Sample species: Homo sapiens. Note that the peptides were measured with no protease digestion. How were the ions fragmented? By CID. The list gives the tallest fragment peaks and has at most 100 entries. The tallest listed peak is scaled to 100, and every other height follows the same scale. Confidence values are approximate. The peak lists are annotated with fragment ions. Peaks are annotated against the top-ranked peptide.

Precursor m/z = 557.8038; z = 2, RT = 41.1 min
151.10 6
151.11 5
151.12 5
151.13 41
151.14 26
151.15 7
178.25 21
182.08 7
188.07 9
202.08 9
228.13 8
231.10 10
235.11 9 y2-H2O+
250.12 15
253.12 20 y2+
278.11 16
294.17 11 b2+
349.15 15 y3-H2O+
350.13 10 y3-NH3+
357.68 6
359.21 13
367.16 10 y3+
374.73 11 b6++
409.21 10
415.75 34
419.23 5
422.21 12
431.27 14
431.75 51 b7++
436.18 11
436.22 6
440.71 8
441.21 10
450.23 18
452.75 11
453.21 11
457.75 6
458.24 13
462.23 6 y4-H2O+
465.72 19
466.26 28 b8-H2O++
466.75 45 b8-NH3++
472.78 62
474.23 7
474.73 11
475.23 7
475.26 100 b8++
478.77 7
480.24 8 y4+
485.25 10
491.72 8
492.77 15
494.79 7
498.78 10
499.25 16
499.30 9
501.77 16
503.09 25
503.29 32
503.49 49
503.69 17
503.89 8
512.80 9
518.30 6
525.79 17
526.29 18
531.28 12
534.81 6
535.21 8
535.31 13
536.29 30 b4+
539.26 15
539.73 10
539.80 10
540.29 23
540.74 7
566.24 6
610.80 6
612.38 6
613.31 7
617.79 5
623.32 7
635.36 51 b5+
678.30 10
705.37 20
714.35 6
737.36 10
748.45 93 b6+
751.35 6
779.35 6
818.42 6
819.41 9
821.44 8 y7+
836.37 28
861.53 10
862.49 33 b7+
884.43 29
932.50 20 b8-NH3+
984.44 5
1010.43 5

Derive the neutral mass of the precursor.
Computed: 1113.593 Da. Method: (m/z − 1.00728) × 2.

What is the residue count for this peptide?
9 residues long.

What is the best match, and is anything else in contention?
HRLEVINSF
Probability correct: 99%
Further peaks fit a co-eluting peptide: TEFNGIRDY (2+, m/z 557.76): y1+ 182.08, b2+ 231.10, y3+ 453.21, y5+ 623.32, y6+ 737.36, y7+ 884.43